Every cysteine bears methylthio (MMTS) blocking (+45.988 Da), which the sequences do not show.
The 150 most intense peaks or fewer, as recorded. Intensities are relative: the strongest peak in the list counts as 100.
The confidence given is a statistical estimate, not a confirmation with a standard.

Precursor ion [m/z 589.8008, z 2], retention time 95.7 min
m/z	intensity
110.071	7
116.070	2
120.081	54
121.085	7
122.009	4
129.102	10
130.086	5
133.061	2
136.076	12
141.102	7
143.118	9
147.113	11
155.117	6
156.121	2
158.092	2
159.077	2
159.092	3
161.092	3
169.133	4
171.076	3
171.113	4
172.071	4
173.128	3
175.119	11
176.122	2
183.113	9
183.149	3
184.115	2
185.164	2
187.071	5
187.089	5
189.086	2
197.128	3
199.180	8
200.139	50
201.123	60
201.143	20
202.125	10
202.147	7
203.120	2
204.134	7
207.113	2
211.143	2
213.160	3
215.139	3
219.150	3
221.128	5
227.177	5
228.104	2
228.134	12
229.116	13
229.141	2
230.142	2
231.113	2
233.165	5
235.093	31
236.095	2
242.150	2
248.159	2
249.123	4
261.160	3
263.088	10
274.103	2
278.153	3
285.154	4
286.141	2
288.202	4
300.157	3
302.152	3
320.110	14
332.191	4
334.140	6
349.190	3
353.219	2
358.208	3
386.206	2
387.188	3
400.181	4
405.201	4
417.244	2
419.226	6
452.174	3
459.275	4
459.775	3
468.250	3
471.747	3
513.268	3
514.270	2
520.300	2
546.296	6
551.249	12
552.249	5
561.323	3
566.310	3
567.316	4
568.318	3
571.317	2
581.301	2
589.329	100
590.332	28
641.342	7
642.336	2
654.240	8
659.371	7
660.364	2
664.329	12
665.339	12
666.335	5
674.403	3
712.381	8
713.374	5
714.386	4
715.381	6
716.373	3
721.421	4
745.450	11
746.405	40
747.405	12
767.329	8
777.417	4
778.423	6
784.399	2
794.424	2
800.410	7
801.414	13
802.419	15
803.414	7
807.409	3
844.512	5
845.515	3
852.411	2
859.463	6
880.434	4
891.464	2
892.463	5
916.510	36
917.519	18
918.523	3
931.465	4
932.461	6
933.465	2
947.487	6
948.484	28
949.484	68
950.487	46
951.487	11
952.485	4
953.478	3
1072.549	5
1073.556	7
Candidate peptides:
1. CLGISLEELR (confident, 99%)
Molecular formula: C49H87N13O16S2
Matched intensity: 16%
Bond coverage: 7 of 9
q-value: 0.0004
Species: Rattus norvegicus
Order not fixed by the main ion series: C1-L2, L6-E7
Matched peaks:
a1+: 122.009
y1-NH3+: 158.092
y1+: 175.119
y1+ isotope: 176.122
a2+: 235.093
a2+ isotope: 236.095
b2+: 263.088
y2+: 288.202
b3+: 320.110
y3+: 417.244
y5+: 659.371
y6+: 746.405
y6+ isotope: 747.405
y8+: 916.510
y8+ isotope: 917.519
y8+ 2nd isotope: 918.523

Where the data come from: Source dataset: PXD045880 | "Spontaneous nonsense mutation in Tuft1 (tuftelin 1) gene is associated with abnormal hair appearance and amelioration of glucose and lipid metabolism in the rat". Sample organism: Rattus norvegicus. For digestion, trypsin was used. The instrument was Orbitrap Exploris 480, and the fragmentation method was HCD.